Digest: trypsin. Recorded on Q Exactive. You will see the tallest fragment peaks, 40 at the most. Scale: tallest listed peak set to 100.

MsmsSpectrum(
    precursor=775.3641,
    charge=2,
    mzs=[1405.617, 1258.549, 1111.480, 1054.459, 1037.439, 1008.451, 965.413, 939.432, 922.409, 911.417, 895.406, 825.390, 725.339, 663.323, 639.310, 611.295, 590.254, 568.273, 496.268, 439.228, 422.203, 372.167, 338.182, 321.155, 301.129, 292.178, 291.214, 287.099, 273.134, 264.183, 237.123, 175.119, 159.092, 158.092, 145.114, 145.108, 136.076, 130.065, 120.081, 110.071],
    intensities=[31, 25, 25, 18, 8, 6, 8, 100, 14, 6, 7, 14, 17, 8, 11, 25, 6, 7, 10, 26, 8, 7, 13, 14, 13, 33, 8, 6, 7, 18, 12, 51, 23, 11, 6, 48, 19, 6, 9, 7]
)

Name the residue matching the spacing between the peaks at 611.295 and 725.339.
The interval measures 114.044 and matches asparagine (N), residue mass 114.043.

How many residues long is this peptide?
Length: 11 residues.

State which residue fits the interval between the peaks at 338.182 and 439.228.
Gap: 101.046 | Match: threonine (T) | Residue mass: 101.048

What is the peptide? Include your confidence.
(itraq4)-FFGN(deam)NWAETYR
Reliability: very strong

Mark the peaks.
immonium F (120.081), immonium Y (136.076), cleaved tag (145.108), y1-NH3 (158.092), immonium W (159.092), y1 (175.119), a1 (264.183), NW-CO internal (273.134), GN(deam)N internal (287.099), b1 (292.178), NW internal (301.129), y2-NH3 (321.155), y2 (338.182), NWA internal (372.167), y3-NH3 (422.203), y3 (439.228), b3 (496.268), y4 (568.273), b4 (611.295), y5 (639.310), b5 (725.339), y6 (825.390), b6 (911.417), y7-NH3 (922.409), y7 (939.432), y8-NH3 (1037.439), y8 (1054.459), y10 (1258.549)